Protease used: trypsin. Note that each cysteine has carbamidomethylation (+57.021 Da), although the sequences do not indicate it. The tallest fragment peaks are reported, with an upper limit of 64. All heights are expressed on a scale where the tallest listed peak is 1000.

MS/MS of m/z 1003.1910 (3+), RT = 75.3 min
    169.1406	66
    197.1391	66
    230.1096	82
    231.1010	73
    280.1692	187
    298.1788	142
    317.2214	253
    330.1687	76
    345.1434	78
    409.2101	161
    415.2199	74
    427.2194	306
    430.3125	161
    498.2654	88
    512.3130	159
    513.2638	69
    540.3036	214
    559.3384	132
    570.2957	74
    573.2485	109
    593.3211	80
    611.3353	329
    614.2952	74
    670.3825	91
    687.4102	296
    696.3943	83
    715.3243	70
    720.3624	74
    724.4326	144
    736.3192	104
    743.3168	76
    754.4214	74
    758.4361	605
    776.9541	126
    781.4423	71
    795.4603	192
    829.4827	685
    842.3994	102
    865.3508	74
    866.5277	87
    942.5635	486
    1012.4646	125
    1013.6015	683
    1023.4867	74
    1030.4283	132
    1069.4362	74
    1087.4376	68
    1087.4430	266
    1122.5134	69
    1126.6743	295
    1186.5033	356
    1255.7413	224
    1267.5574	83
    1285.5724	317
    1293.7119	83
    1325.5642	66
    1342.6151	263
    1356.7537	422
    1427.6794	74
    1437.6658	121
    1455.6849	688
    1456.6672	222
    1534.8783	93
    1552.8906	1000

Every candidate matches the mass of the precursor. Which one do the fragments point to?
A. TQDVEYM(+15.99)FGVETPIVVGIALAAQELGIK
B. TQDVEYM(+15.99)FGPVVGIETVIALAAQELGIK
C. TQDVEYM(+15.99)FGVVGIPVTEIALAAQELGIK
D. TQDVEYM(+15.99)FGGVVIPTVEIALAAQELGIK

C, i.e. TQDVEYM(+15.99)FGVVGIPVTEIALAAQELGIK. The matched b and y ions number 15 for A, 14 for B, 22 for C and 19 for D.

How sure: 99%
Ion assignments: 230.1096 b2 | 298.1788 internal-PVT | 317.2214 y3 | 330.1687 internal-VTE | 345.1434 b3 | 415.2199 internal-TEIA | 427.2194 internal-PVTE | 540.3036 internal-PVTEI | 559.3384 y5 | 573.2485 b5 | 670.3825 y6-NH3 | 687.4102 y6 | 736.3192 b6 | 758.4361 y7 | 776.9541 y15++ | 829.4827 y8 | 865.3508 b7-H2O | 942.5635 y9 | 1013.6015 y10 | 1030.4283 b8 | 1069.4362 b9-H2O | 1087.4376 b9 | 1122.5134 b10-CH4SO | 1126.6743 y11 | 1186.5033 b10 | 1255.7413 y12 | 1267.5574 b11-H2O | 1285.5724 b11 | 1325.5642 b12-NH3 | 1342.6151 b12 | 1356.7537 y13 | 1437.6658 b13-H2O | 1455.6849 b13 | 1534.8783 y15-H2O | 1552.8906 y15